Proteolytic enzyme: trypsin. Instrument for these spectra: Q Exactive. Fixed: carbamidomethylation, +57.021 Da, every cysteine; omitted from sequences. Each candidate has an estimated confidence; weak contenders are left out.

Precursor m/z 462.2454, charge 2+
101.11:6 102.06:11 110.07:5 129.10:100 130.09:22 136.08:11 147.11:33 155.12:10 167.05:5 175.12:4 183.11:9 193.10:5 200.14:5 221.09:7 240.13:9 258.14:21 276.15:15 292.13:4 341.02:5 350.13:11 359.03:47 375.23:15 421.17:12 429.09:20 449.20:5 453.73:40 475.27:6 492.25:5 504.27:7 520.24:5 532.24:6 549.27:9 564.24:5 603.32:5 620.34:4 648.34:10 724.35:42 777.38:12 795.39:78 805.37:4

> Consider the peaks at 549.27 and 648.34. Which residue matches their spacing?
The spacing comes out at 99.07. That corresponds to valine (V), residue mass 99.07.

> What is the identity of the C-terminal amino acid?
K (lysine).

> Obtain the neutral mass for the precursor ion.
Using (m/z − 1.00728) × 2, the mass is 922.476 Da.

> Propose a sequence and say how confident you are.
* KAGYEVEK (secure, 99%)

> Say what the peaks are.
147.11 → y1
276.15 → y2
375.23 → y3
504.27 → y4
724.35 → y6
795.39 → y7
200.14 → b2
549.27 → b5
648.34 → b6
777.38 → b7
129.10 → y1-H2O
130.09 → y1-NH3
258.14 → y2-H2O
183.11 → b2-NH3
240.13 → b3-NH3
532.24 → b5-NH3
101.11 → a1
620.34 → a6
453.73 → parent-NH3²⁺
193.10 → internal-GY-CO
221.09 → internal-GY
292.13 → internal-AGY
350.13 → internal-GYE
421.17 → internal-AGYE
449.20 → internal-GYEV
102.06 → E immonium
136.08 → Y immonium

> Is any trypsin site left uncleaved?
missed=1; after K1.

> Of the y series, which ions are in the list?
y1, y2, y3, y4, y6 and y7.